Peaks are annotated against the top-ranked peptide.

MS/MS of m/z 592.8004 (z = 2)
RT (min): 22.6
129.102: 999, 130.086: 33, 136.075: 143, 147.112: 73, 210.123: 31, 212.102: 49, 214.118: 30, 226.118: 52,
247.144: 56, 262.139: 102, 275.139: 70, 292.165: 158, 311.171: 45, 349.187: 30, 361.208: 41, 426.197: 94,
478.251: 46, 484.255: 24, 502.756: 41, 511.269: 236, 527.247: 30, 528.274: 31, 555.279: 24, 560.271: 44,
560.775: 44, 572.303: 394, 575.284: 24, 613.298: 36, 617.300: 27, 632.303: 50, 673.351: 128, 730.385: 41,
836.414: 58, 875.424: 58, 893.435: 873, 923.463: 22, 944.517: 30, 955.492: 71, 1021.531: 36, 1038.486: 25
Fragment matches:
y1: 147.112
y2: 262.139
y3: 361.208
y5: 572.303
y6: 673.351
y7: 836.414
y8: 893.435
y9: 1021.531
y9++: 511.269
b2: 292.165
b3: 349.187
b5: 613.298
b8: 923.463
b9: 1038.486
y1-H2O: 129.102
y1-NH3: 130.086
y5-NH3: 555.279
y8-H2O: 875.424
y9-NH3++: 502.756
b2-NH3: 275.139
int(PN): 212.102
int(NV): 214.118
int(PNV): 311.171
int(PNVD): 426.197
immonium Y: 136.075
Likeliest peptide: YKGYTPNVDK
Match confidence: 99%
PTMs: none
Molecular formula: C54H81N13O17
Calculated monoisotopic mass: 1183.5873 Da
Precursor error: -0.9 ppm
Explained intensity: 86%
Backbone bonds with an ion: 8 of 9

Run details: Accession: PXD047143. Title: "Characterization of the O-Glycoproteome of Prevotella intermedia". Organism of origin: Prevotella intermedia ATCC 25611 = DSM 20706. Recorded for this sample: strain: ATCC 25611. Proteins were proteolysed with trypsin. The mass spectrometer was Orbitrap Fusion Lumos.